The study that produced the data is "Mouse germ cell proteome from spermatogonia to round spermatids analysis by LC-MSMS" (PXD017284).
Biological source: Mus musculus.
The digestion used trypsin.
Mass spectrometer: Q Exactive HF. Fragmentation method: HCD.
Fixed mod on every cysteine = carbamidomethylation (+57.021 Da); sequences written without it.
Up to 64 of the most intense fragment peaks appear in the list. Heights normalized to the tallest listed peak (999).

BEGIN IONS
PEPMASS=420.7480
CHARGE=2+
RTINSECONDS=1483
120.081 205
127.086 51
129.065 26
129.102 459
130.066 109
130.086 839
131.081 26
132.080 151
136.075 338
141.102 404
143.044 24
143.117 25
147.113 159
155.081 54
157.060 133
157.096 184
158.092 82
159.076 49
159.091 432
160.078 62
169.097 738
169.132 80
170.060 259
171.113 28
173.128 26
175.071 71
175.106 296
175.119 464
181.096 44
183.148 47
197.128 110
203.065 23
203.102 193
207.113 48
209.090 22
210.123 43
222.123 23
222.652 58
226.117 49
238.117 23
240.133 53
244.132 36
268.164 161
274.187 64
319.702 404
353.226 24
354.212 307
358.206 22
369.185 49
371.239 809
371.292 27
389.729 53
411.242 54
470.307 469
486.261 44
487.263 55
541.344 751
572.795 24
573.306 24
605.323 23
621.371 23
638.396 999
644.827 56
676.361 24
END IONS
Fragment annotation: 175.119 (y1), 274.187 (y2), 371.239 (y3), 470.307 (y4), 541.344 (y5), 638.396 (y6), 319.702 (y6++), 203.102 (b2), 158.092 (y1-NH3), 353.226 (y3-H2O), 354.212 (y3-NH3), 621.371 (y6-NH3), 175.106 (a2), 141.102 (internal PA-CO), 143.117 (internal AV-CO), 169.097 (internal PA), 169.132 (internal VP-CO), 171.113 (internal AV), 197.128 (internal VP), 268.164 (internal PAV)
Candidate sequences:
  TTPAVPVR | confident
Modifications: none; Molecular formula: C37H65N11O11; Explained intensity: 58%; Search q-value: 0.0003; Order taken from the database: none